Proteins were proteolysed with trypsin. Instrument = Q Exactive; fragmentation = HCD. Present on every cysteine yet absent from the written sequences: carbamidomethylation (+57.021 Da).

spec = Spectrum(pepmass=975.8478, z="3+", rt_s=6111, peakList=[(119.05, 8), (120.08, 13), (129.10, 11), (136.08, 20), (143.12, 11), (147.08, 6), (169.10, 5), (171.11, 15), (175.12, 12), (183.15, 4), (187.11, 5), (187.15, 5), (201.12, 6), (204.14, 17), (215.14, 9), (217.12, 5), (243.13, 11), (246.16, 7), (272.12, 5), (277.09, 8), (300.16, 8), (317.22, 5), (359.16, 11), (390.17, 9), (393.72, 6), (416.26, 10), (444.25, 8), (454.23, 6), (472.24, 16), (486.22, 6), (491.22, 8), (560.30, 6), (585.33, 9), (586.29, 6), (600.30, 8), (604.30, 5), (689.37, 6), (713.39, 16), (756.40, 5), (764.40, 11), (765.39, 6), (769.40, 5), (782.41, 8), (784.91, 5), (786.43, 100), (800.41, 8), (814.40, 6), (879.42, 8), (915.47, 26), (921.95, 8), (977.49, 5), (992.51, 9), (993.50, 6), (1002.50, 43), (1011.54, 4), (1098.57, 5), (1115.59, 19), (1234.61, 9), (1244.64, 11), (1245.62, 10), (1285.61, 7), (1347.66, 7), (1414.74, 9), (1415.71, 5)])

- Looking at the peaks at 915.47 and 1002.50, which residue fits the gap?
  Between the peaks lies a gap of 87.03, matching serine (S), for which the residue mass is 87.03.

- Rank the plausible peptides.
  {"ISDGVLGASPVSSDLLGLELSEPSWGLAR": "very high, 99%"}

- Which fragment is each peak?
  175.12: y1; 246.16: y2; 416.26: y4; 689.37: y6; 786.43: y7; 393.72: y7(2+); 915.47: y8; 1002.50: y9; 1115.59: y10; 1244.64: y11; 1414.74: y13; 201.12: b2; 472.24: b5; 585.33: b6; 713.39: b8; 769.40: y7-17; 1098.57: y10-17; 454.23: b5-18; 782.41: b9-18; 444.25: a5; 143.12: int. LG-28; 169.10: int. VS-18; 171.11: int. LG; 187.11: int. VS; 243.13: int. LE; 272.12: int. DGV; 300.16: int. GLE; 359.16: int. SDGV; 486.22: int. PVSSD
Looks chimeric with: TLM(ox)ELLNQLDGFDQLGK, charge 2, m/z 976.00; its peaks: 204.14: y2; 215.14: b2; 317.22: y3; 491.22: b4; 560.30: y5; 604.30: b5; 764.40: y7; 992.51: y9; 1234.61: y11